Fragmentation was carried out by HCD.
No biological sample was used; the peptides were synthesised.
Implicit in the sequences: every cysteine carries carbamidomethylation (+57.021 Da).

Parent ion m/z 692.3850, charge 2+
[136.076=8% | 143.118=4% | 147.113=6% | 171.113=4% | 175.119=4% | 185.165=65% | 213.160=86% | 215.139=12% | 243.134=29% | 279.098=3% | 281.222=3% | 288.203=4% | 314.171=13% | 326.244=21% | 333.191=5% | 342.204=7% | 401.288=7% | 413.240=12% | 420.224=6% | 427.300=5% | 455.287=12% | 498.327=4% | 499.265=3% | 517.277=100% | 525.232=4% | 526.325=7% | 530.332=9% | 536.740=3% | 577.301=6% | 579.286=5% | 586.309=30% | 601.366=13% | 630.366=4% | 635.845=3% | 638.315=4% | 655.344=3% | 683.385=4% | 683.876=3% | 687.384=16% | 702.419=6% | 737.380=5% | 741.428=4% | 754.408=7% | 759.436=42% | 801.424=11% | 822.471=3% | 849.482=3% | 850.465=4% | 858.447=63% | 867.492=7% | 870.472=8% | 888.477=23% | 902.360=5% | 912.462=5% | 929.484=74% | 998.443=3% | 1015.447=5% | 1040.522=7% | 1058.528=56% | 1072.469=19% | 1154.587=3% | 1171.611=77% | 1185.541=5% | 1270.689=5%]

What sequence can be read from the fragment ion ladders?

The neutral mass is 1382.755 Da for the 2+ precursor at m/z 692.3850.

Take water plus a proton (19.018) as the start and read the y series from the C-terminus:
y1 147.113: +128.095 = K
y2 333.191: +186.078 = W
y3 420.224: +87.033 = S
y4 517.277: +97.053 = P
y5 630.366: +113.089 = L/I
y6 687.384: +57.018 = G
y7 801.424: +114.040 = N
y8 858.447: +57.023 = G
y9 929.484: +71.037 = A
y10 1058.528: +129.044 = E
y11 1171.611: +113.083 = L/I
y12 1270.689: +99.078 = V
Going from the last y ion to the whole peptide (MH+): 113.07 = L/I

b series, read from the N-terminus, starting from a proton (1.007):
b2 213.160: +212.153 = a gap that could be L/I + V
b3 326.244: +113.084 = L/I
b4 455.287: +129.043 = E
b5 526.325: +71.038 = A
b ion 754.408: +228.083 = a gap that could be M + P, or N + N
b ion 867.492: +113.084 = L/I

Result: IVLEAGNGLPSWK, 1382.756 Da (calculated). The masses do not tell L from I, so that choice is not read from the ladders.

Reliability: 0.99
Ion assignments: 147.11: y1+ | 333.19: y2+ | 420.22: y3+ | 517.28: y4+ | 630.37: y5+ | 687.38: y6+ | 801.42: y7+ | 858.45: y8+ | 929.48: y9+ | 1058.53: y10+ | 1171.61: y11+ | 586.31: y11++ | 1270.69: y12+ | 635.85: y12++ | 213.16: b2+ | 326.24: b3+ | 455.29: b4+ | 526.33: b5+ | 754.41: b8+ | 867.49: b9+ | 499.27: y4-H2O+ | 912.46: y9-NH3+ | 1040.52: y10-H2O+ | 1154.59: y11-NH3+ | 577.30: y11-H2O++ | 737.38: b8-NH3+ | 849.48: b9-H2O+ | 850.47: b9-NH3+ | 185.17: a2+ | 498.33: a5+ | 683.39: parent-H2O++ | 683.88: parent-NH3++ | 143.12: internal GL-CO | 171.11: internal GL | 215.14: internal LE-CO | 243.13: internal LE | 314.17: internal LEA | 342.20: internal VLE | 413.24: internal VLEA